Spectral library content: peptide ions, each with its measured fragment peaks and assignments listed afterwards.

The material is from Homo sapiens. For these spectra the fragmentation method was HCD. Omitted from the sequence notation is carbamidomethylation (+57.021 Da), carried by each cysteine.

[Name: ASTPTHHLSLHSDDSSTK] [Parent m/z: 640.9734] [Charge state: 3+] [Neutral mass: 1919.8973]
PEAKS
110.072; 410 H immonium
113.072; 87
129.103; 193 y1-H2O
130.086; 72 y1-NH3
131.082; 182 a2
147.113; 181 y1
159.077; 237 b2
185.093; 112
242.114; 423 b3-H2O
248.161; 138 y2
256.005; 67
284.009; 284
290.146; 65
315.040; 393
404.854; 99
422.226; 329 y4
438.690; 480 y8²⁺
454.975; 221
471.990; 240
479.966; 68
488.567; 137
495.197; 155
496.994; 190
507.973; 139
516.247; 111
537.255; 153 y5
539.008; 66
548.599; 159
548.932; 235
552.718; 200
554.603; 688 y15³⁺
561.721; 942
576.282; 75
576.615; 110
582.284; 440
588.278; 237
588.616; 345
595.289; 133 b6
605.296; 164
617.290; 72
634.973; 202 prec-H2O³⁺
652.281; 66 y6
663.821; 289 y12²⁺
676.257; 66
732.342; 381 b7
739.311; 636 y7
750.348; 65 b14²⁺
773.870; 65 y14-H2O²⁺
782.866; 182 y14²⁺
783.378; 216
809.309; 148
822.391; 135 y15-H2O²⁺
822.895; 168 y15-NH3²⁺
831.400; 999 y15²⁺
868.382; 168
876.366; 232 y8
881.919; 146 y16²⁺
882.429; 223
938.341; 111
1025.389; 203
1076.493; 231 y10
1122.452; 110
1189.572; 202 y11
1326.632; 127 y12
$$$$
Probability correct: 0.99

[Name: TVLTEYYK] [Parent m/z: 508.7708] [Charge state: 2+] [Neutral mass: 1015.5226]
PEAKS
120.081; 28
128.107; 40
129.103; 68 y1-H2O
130.087; 18 y1-NH3
136.076; 48 Y immonium
147.113; 32 y1
155.118; 15
173.129; 999 a2
175.119; 18
177.102; 14
183.113; 11 b2-H2O
185.166; 11
187.144; 13 LT-CO internal
197.129; 22 LT-H2O internal
201.124; 289 b2
215.140; 28 LT internal
231.098; 32 TE internal
267.117; 25
292.166; 16 y2-H2O
293.114; 16 EY internal
299.139; 15
310.177; 124 y2
314.208; 13 b3
326.172; 51 LTE-H2O internal
330.953; 16
344.183; 50 LTE internal
346.930; 21
364.938; 18
394.162; 54 TEY internal
430.932; 11
433.886; 21
434.220; 12
448.944; 35
462.896; 27
463.231; 17
473.241; 101 y3
479.252; 27
489.233; 14
529.230; 14
530.928; 26
531.260; 19
557.225; 15 TEYY internal
584.276; 19 y4-H2O
602.284; 78 y4
641.814; 11
642.310; 25
650.325; 17
652.302; 19
670.307; 17
685.326; 15 y5-H2O
703.331; 203 y5
705.327; 15
713.318; 13
798.404; 53 y6-H2O
816.415; 663 y6
915.482; 20 y7
$$$$
Probability correct: 0.99